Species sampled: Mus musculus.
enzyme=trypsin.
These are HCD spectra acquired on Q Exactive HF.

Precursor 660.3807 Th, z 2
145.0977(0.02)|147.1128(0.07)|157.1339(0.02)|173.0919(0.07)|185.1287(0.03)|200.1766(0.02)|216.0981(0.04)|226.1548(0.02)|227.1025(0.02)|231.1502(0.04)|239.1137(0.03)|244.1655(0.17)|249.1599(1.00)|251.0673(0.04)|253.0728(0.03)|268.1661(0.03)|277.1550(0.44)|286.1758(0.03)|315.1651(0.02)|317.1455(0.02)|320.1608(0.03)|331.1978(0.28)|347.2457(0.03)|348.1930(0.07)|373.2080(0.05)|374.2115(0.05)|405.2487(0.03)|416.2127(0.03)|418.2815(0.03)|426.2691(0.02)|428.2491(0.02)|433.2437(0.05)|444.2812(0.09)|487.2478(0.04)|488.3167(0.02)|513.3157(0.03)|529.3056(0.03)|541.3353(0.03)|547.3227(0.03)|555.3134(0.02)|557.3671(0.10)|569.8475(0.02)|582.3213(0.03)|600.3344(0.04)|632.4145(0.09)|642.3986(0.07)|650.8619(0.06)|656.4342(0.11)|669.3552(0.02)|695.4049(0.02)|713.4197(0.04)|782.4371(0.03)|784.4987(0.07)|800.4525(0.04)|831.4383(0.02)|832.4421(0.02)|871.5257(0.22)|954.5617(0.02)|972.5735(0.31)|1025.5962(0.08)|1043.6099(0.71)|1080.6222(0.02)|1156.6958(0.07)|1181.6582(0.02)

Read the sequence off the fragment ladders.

The precursor at m/z 660.3807, charge 2+, has a neutral mass of 1318.747 Da.

y ions: C-terminus first, starting mass water plus a proton (19.018):
y1 147.1128: +128.0950 = K
y2 244.1655: +97.0527 = P
y3 331.1978: +87.0323 = S
y4 444.2812: +113.0834 = L/I
y5 557.3671: +113.0859 = L/I
y6 656.4342: +99.0671 = V
y7 784.4987: +128.0645 = Q
y8 871.5257: +87.0270 = S
y9 972.5735: +101.0478 = T
y10 1043.6099: +71.0364 = A
y11 1156.6958: +113.0859 = L/I
The whole peptide (MH+) lies 163.06 above the last y ion, matching Y

The b series is read from the N-terminus and starts from a proton (1.007):
b2 277.1550: +276.1477 = maybe L/I + Y; order not shown
b3 348.1930: +71.0380 = A

Match = YLATSQVLLSPK, mass (calc.) = 1318.750 Da. Telling L from I takes more than these masses.

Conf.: 99%
Fragment annotation:
int(AT-CO): 145.0977
y1: 147.1128
int(LA-CO): 157.1339
int(AT): 173.0919
int(LA): 185.1287
int(SQ): 216.0981
y2-H2O: 226.1548
y2: 244.1655
a2: 249.1599
int(LAT-H2O): 268.1661
b2: 277.1550
int(LAT): 286.1758
int(SQV): 315.1651
int(TSQ): 317.1455
y3: 331.1978
b3: 348.1930
int(LATS): 373.2080
int(TSQV): 416.2127
y4-H2O: 426.2691
int(SQVL): 428.2491
y4: 444.2812
y5: 557.3671
y11-H2O²⁺: 569.8475
y6: 656.4342
y7: 784.4987
y8: 871.5257
y9-H2O: 954.5617
y9: 972.5735
y10-H2O: 1025.5962
y10: 1043.6099
y11: 1156.6958